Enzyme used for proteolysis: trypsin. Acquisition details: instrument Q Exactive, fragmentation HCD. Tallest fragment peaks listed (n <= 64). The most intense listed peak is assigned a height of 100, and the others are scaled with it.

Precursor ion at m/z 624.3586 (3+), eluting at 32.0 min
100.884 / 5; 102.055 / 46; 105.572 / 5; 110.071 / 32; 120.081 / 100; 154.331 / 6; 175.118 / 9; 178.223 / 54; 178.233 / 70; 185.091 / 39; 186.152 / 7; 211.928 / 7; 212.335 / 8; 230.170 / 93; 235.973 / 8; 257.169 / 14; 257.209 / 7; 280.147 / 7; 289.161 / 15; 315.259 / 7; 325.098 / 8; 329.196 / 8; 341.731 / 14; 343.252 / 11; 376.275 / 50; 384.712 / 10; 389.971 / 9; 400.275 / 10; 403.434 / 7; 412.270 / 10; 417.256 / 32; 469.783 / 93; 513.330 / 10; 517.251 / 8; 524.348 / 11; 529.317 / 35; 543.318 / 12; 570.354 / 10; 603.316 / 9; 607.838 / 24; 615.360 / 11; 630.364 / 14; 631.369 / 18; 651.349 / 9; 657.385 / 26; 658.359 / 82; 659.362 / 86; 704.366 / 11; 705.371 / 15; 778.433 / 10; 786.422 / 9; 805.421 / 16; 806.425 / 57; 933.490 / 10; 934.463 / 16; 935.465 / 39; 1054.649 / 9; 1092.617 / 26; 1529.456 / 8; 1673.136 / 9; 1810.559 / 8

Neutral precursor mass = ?
1870.054 Da, obtained as 3 × (m/z − 1.00728).

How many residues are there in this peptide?
12 amino acid residues.

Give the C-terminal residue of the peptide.
Lysine [K].

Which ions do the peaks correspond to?
y_1 (376.275), y_2 (513.330), y_2^2+ (257.169), y_3 (570.354), y_4 (657.385), y_4^2+ (329.196), y_5 (786.422), y_6 (933.490), b_5^2+ (412.270), b_6^2+ (469.783), b_7^2+ (543.318), b_8^2+ (607.838), b_9^2+ (651.349), y_5-H2O^2+ (384.712), imm(E) (102.055), imm(H) (110.071), imm(F) (120.081), intact tag (230.170)

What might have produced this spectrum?
(tmt)-RQPVLDFESGHK(tmt), probability 99%

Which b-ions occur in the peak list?
b5, b6, b7, b8 and b9.

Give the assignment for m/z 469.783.
m/z 469.783 corresponds to b_6^2+, i.e. the first 6 residues (RQPVLD), charge 2+.

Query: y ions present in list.
y1, y2, y3, y4, y5 and y6.

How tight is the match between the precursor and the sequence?
Calculation gives m/z 624.3562, hence an error of +3.9 ppm.